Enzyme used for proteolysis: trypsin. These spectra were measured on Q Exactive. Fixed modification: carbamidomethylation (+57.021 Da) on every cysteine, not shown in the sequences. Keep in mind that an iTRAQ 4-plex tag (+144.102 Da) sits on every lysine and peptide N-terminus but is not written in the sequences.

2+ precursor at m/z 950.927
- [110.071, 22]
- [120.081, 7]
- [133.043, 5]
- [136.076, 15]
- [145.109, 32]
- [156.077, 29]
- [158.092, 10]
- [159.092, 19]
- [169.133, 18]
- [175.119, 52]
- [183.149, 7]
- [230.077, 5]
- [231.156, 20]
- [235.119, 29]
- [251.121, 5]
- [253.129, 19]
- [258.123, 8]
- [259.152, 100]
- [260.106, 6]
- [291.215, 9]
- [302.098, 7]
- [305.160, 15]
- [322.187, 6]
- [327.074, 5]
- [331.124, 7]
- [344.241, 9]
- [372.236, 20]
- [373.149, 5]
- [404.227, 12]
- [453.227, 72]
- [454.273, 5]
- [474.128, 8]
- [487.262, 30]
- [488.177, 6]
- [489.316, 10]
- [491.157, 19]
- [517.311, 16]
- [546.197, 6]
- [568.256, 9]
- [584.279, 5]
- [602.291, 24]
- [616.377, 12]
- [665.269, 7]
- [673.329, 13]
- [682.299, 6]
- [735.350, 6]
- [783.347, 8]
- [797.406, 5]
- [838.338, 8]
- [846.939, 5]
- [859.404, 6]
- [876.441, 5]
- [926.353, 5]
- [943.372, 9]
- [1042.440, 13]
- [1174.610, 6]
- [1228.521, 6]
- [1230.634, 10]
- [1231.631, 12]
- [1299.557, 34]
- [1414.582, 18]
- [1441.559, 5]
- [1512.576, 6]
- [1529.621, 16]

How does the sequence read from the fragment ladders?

Precursor at m/z 950.927 and 2+, hence neutral mass 1899.839 Da.

From a start of water plus a proton (19.018), the y ions read from the C-terminal end:
y1 175.119: +156.101 = R
y2 322.187: +147.068 = F
y3 453.227: +131.040 = M
y4 568.256: +115.029 = D
y5 682.299: +114.043 = N
y6 783.347: +101.048 = T
y7 943.372: +160.025 = C(+57.02)
y8 1042.440: +99.068 = V
y9 1228.521: +186.081 = W
y10 1299.557: +71.036 = A
y11 1414.582: +115.025 = D
y12 1529.621: +115.039 = a gap consistent with D
Remainder from the last y ion to MH+: 371.23 = a gap consistent with A + R, or L/I + N, or Q + V, after taking off the terminal +144.10

With a proton (1.007) as the starting point, the b ladder from the N-terminus reads:
b1 259.152: +258.145 = N with the terminal +144.10
b2 372.236: +113.084 = L/I
b3 487.262: +115.026 = a gap consistent with D
b4 602.291: +115.029 = D
b5 673.329: +71.038 = A
b6 859.404: +186.075 = W

These singly charged ions give only part of the sequence: NL(115.026 Da)DAWVCTNDMFR. L = Leu or Ile.

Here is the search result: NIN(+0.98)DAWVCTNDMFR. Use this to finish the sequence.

115.026 Da is N(+0.98), whose residues add up to 115.027.
Its calculated mass is 1899.837 Da, and the precursor gives 1899.839.

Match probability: 99%
Ion assignments: 120.081: imm F; 133.043: imm C(cam); 145.109: tag ion; 158.092: y1-17; 159.092: imm W; 175.119: y1; 230.077: int. ND; 231.156: a1; 258.123: int. AW; 259.152: b1; 260.106: int. VC; 302.098: int. N(+0.98)DA; 305.160: y2-17; 322.187: y2; 331.124: int. TND; 344.241: a2; 372.236: b2; 373.149: int. DAW; 453.227: y3; 487.262: b3; 488.177: int. N(+0.98)DAW; 491.157: int. CTND; 568.256: y4; 584.279: b4-18; 602.291: b4; 665.269: y5-17; 673.329: b5; 682.299: y5; 783.347: y6; 859.404: b6; 926.353: y7-17; 943.372: y7; 1042.440: y8; 1228.521: y9; 1299.557: y10; 1414.582: y11; 1512.576: y12-17; 1529.621: y12